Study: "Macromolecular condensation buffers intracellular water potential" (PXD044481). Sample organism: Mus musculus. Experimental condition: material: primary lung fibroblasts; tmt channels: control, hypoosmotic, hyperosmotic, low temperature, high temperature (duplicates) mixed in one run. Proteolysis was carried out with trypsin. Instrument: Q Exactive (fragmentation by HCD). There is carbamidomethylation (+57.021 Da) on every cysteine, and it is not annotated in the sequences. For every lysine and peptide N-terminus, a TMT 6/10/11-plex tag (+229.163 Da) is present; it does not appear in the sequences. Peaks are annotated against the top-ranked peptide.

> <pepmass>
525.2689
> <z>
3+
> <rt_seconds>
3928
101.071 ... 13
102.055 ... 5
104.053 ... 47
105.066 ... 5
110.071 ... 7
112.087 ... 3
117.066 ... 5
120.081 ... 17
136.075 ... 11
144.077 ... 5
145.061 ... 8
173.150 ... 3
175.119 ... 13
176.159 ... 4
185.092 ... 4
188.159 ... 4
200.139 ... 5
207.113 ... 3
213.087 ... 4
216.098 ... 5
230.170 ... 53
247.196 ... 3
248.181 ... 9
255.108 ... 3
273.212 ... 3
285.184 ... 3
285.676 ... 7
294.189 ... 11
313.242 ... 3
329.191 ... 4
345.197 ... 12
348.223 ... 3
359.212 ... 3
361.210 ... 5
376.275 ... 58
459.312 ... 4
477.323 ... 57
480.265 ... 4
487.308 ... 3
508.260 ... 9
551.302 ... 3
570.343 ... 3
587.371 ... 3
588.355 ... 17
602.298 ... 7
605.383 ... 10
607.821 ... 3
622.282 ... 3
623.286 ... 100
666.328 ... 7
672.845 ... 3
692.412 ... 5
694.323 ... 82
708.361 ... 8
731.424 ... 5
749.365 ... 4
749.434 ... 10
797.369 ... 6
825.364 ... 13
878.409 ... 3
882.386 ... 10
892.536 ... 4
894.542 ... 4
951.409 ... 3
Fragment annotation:
mz,ion
376.275,y1 +K
477.323,y2 +T
605.383,y3 +Q
692.412,y4 +S
749.434,y5 +G
345.197,b1 +D
508.260,b2 +Y
623.286,b3 +D
694.323,b4 +A
825.364,b5 +M
882.386,b6 +G
459.312,y2-H2O
587.371,y3-H2O
588.355,y3-NH3
294.189,y3-H2O++
731.424,y5-H2O
951.409,b7-H2O
480.265,a2
666.328,a4
797.369,a5
117.066,internal-GS-CO
145.061,internal-GS
216.098,internal-SQ
101.071,Imm-Q
104.053,Imm-M
136.075,Imm-Y
230.170,cleaved tag
Call: DYDAMGSQTK (confidence 99%)
Elemental formula: C61[13C]8H110N14[15N]2O23S; Theoretical neutral mass: 1572.7860 Da; Explained intensity: 77%; Bonds covered: 9 of 9; Precursor neutral mass: 1572.785 Da; Residues whose order the peaks leave open: none